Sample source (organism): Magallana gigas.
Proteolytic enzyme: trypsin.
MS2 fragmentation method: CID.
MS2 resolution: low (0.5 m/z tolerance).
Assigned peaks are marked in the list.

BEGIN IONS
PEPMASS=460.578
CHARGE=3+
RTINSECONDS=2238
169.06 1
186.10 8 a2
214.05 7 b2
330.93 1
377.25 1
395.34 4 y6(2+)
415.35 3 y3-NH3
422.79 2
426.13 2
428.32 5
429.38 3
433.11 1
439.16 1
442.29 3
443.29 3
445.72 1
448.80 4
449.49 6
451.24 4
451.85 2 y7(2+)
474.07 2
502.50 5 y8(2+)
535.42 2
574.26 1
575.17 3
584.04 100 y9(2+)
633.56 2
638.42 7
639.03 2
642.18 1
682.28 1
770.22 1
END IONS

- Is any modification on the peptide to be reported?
  No, there is none to report.

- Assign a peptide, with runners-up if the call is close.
  NVYTIEEVEKR
Confidence: firm, 99%

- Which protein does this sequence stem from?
  Acyl carrier protein (A0A8W8J9R2), residues 120 to 130; the same sequence is also encoded elsewhere (other genes: 3).

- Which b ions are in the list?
  b2.

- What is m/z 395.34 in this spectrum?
  Ion y6(2+) is the peak at m/z 395.34: the last 6 residues (EEVEKR), charge 2+.

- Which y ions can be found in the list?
  y6, y7, y8 and y9.